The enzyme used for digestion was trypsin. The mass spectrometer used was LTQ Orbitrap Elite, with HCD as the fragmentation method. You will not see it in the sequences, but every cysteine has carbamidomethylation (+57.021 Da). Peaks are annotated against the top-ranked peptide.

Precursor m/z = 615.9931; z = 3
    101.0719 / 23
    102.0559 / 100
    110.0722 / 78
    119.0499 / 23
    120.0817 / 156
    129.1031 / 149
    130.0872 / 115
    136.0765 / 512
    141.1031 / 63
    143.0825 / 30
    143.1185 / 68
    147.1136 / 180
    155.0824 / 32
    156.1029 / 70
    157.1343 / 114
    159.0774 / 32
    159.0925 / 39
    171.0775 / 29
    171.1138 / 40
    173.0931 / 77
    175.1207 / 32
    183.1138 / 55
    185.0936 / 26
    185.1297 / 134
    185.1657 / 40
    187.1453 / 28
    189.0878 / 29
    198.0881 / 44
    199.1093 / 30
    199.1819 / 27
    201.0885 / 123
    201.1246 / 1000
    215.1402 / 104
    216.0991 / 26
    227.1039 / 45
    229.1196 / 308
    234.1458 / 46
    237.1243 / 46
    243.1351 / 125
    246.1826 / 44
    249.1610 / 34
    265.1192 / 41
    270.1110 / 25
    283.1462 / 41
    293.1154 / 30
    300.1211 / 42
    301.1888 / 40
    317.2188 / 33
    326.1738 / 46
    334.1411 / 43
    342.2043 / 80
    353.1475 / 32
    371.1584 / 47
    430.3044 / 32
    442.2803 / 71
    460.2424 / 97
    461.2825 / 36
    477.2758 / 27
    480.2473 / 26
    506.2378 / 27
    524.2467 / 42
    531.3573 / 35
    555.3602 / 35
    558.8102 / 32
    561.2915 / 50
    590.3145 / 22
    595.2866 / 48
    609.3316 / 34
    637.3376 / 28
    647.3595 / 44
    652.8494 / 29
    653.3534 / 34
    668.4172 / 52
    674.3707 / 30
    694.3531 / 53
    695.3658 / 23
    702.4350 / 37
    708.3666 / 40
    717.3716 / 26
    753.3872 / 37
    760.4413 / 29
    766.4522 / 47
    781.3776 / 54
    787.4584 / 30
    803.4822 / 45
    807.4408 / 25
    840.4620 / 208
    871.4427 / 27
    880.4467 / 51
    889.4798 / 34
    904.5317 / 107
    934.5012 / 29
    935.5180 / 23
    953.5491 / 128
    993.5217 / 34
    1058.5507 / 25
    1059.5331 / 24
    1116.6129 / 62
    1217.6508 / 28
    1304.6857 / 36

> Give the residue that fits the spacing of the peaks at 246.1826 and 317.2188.
The residue mass of alanine (A) is 71.0371, which matches the gap of 71.0362.

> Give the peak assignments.
147.11 -> y1; 246.18 -> y2; 317.22 -> y3; 430.30 -> y4; 531.36 -> y5; 668.42 -> y6; 840.46 -> y8; 953.55 -> y9; 477.28 -> y9^2; 1116.61 -> y10; 558.81 -> y10^2; 1217.65 -> y11; 609.33 -> y11^2; 1304.69 -> y12; 652.85 -> y12^2; 717.37 -> y13^2; 229.12 -> b2; 342.20 -> b3; 129.10 -> y1-H2O; 130.09 -> y1-NH3; 708.37 -> y13-H2O^2; 201.12 -> a2; 143.12 -> internal LG-CO; 157.13 -> internal IA-CO; 171.08 -> internal ST-H2O; 171.11 -> internal LG; 173.09 -> internal AE-CO; 185.13 -> internal IA; 187.15 -> internal TL-CO; 189.09 -> internal ST; 201.09 -> internal AE; 215.14 -> internal TL; 237.12 -> internal TY-CO; 265.12 -> internal TY; 102.06 -> imm(E); 110.07 -> imm(H); 136.08 -> imm(Y); 653.35 -> y12^2 13C

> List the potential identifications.
DIIAESTYLGDHTLAVK 0.99
Looks chimeric with: ASGITTFIPIGR, 2+, precursor 616.86. Ions: 159.08 -> b2; 175.12 -> y1; 216.10 -> b3; 442.28 -> y4; 555.36 -> y5; 702.44 -> y6; 803.48 -> y7; 904.53 -> y8